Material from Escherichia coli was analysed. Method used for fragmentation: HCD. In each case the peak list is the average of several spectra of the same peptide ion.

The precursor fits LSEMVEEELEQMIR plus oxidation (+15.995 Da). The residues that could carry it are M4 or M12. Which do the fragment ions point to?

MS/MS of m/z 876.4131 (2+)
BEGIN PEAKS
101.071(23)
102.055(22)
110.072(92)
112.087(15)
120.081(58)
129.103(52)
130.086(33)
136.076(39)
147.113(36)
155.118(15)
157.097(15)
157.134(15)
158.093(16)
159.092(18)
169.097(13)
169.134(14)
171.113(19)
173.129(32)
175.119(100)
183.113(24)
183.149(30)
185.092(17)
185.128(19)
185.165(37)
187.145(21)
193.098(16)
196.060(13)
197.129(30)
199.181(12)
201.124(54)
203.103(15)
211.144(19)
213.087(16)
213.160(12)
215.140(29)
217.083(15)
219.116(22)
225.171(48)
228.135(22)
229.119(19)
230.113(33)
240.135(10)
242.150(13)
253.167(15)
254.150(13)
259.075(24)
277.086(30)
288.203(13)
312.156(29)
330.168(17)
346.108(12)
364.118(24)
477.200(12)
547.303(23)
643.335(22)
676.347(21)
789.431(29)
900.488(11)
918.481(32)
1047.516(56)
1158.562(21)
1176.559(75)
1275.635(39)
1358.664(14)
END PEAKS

Judged by y8 at 1047.516, y9 at 1176.559 and y10 at 1275.635, the fit is to M4 and not to M12. Assigned site M4: LSEM[Oxidation]VEEELEQMIR.

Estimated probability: 99%
Assignments: 175.119 y1 | 288.203 y2 | 547.303 y4 | 676.347 y5 | 789.431 y6 | 918.481 y7 | 1047.516 y8 | 1176.559 y9 | 1275.635 y10 | 201.124 b2 | 330.168 b3 | 477.200 b4 | 158.093 y1-NH3 | 1358.664 y11-CH4SO | 183.113 b2-H2O | 312.156 b3-H2O | 173.129 a2 | 346.108 internal SEM[Oxidation]-H2O | 364.118 internal SEM[Oxidation] | 101.071 immonium Q | 102.055 immonium E | 112.087 immonium R-NH3